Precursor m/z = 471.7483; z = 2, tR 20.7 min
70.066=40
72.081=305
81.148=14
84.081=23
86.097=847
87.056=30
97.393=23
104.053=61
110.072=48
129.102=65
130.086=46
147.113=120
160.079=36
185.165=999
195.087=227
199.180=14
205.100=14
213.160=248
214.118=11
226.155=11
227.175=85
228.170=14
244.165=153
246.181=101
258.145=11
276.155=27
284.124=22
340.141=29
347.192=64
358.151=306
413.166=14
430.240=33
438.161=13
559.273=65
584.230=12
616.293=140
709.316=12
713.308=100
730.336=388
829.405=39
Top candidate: LVNGPDAEK
Posterior probability: 99%
PTMs: none; Chemical formula: C40H67N11O15; Precursor error: +0.3 ppm; Matched intensity: 75%; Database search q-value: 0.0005; Neutral mass: 941.482 Da; Cleavage: one end was not made by the enzyme; Stretches of unproven order: P5-D6
Ion assignments:
imm(P): 70.066
imm(V): 72.081
imm(K-NH3): 84.081
imm(L/I): 86.097
imm(N): 87.056
y1-H2O: 129.102
y1-NH3: 130.086
y1: 147.113
a2: 185.165
b2: 213.160
VN internal: 214.118
y2-H2O: 258.145
y2: 276.155
PDA internal: 284.124
y3: 347.192
PDAE internal: 413.166
y5: 559.273
y6: 616.293
y7-NH3: 713.308
y7: 730.336
y8: 829.405

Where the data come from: Enzyme used for proteolysis: trypsin. The fragmentation method was HCD, and the measurements were made on Q Exactive.